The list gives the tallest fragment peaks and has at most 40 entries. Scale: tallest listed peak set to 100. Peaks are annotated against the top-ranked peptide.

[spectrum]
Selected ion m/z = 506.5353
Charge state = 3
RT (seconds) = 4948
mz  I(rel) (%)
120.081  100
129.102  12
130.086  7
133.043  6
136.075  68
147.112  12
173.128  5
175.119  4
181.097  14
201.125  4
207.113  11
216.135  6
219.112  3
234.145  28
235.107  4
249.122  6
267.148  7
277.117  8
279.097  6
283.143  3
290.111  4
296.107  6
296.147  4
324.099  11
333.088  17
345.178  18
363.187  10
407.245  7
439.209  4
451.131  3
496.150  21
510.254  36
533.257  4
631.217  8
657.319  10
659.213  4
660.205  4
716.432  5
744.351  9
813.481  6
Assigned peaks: [(147.112, "y(1)"), (234.145, "y(2)"), (363.187, "y(3)"), (510.254, "y(4)"), (657.319, "y(5)"), (744.351, "y(6)"), (324.099, "b(2)"), (496.150, "b(4)"), (659.213, "b(5)"), (129.102, "y(1)-H2O"), (130.086, "y(1)-NH3"), (216.135, "y(2)-H2O"), (345.178, "y(3)-H2O"), (296.107, "a(2)"), (631.217, "a(5)"), (207.113, "internal SF-CO"), (235.107, "internal SF"), (249.122, "internal FE-CO"), (277.117, "internal FE"), (279.097, "internal DY"), (333.088, "internal C[Carbamidomethyl]GD"), (120.081, "Imm-F"), (133.043, "Imm-C(cam)"), (136.075, "Imm-Y")]
Possible peptides:
1) YC[Carbamidomethyl]GDYDSFFESK - 99%
Mods: carbamidomethylation on C2
Calculated mass: 1516.5817 Da
Matched intensity: 84%
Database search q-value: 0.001
From protein: SH3 domain-binding glutamic acid-rich-like protein 2 (SH3BGRL2, Q9UJC5)
Protein positions: 75-86
Taxon: Homo sapiens

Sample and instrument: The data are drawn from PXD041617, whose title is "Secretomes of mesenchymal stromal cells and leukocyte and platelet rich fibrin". The sample is from Homo sapiens. The study compares the secreted proteome of human bone marrow mesenchymal stromal cells with that of leukocyte- and platelet-rich fibrin, an established growth-factor therapy, in the context of wound healing and regeneration. Conditioned media from three donors per group were analysed by label-free quantitative proteomics, with an additional pooled sample per group. Recorded for this sample: material: L-PRF conditioned medium; extract: conditioned medium, 3 kDa ultrafiltration. Protein cleavage by trypsin. Instrument used: LTQ Orbitrap Elite. Fragmentation used: HCD.